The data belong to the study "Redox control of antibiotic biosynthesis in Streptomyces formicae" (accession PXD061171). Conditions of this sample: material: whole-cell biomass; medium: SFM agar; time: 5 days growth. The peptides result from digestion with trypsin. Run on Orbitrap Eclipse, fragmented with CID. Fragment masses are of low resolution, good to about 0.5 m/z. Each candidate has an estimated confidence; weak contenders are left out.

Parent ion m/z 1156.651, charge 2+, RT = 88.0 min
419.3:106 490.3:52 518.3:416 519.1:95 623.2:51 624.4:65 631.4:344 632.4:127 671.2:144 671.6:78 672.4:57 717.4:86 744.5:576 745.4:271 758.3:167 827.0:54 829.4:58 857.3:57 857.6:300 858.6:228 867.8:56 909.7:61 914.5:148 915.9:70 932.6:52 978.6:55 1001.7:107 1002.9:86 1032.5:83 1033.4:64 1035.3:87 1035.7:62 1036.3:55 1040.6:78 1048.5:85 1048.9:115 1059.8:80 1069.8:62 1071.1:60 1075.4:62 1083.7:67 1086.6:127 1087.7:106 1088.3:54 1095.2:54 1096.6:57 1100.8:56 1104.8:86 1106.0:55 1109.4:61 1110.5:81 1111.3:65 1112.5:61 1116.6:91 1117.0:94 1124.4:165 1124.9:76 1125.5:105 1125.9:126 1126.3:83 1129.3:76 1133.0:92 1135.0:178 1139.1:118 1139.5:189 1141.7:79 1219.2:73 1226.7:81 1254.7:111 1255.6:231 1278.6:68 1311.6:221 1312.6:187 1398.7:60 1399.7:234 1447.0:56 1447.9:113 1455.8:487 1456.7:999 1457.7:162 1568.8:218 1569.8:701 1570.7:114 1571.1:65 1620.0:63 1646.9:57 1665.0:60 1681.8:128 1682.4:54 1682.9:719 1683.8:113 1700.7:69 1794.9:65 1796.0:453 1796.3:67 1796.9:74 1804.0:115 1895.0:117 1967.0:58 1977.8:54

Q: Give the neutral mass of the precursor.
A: It is 2311.287 Da, since (m/z − 1.00728) × 2 gives that value.

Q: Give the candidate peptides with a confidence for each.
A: (+304.21)-NVIIIGSGPAGYTAALYTAR
Assignment confidence: near certain
Other candidates: none in contention

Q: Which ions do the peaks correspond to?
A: 419.3 is b1; 490.3 is a2; 518.3 is b2; 519.1 is b2 isotope; 623.2 is y5; 631.4 is b3; 632.4 is b3 isotope; 744.5 is b4; 745.4 is b4 isotope; 857.6 is b5; 914.5 is b6; 1001.7 is b7; 1002.9 is b7 isotope; 1040.6 is b8-H2O; 1086.6 is y10; 1087.7 is y10 isotope; 1139.5 is y11-H2O; 1226.7 is b10; 1254.7 is y12; 1311.6 is y13; 1312.6 is y13 isotope; 1398.7 is y14; 1447.0 is b12; 1455.8 is y15; 1568.8 is y16; 1681.8 is y17; 1794.9 is y18

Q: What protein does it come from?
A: Thioredoxin reductase (trxB, A0ABY3WY69), residues 6 to 25 (shared; other genes: 1).

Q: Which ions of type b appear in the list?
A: b1, b2, b3, b4, b5, b6, b7, b10 and b12.

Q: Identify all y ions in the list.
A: y5, y10, y12, y13, y14, y15, y16, y17 and y18.